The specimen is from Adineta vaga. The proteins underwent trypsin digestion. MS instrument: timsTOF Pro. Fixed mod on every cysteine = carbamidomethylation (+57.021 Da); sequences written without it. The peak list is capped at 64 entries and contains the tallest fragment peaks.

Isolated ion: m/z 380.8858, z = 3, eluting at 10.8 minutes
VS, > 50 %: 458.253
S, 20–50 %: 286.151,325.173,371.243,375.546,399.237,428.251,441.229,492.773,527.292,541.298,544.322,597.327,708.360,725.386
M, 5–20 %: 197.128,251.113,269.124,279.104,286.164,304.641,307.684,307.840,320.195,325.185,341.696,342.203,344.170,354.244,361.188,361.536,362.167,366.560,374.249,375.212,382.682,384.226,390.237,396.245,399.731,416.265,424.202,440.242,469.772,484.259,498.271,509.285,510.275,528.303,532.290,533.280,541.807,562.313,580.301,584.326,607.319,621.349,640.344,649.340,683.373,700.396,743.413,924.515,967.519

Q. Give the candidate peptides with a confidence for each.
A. REIQRPWR
P(correct): 99%

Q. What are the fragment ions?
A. 458.253 (y3) | 492.773 (y7^2) | 286.151 (b2) | 597.327 (y4-NH3) | 527.292 (b4) | 371.243 (a3) | 399.237 (b3) | 441.229 (y3-NH3) | 725.386 (y5-NH3) | 428.251 (y6^2) | 484.259 (y7-NH3^2) | 967.519 (y7-NH3) | 509.285 (b4-H2O) | 342.203 (b5^2) | 344.170 (y2-NH3) | 307.684 (y4^2) | 510.275 (b4-NH3) | 440.242 (y3-H2O) | 269.124 (b2-NH3) | 375.212 (precursor-NH3^3)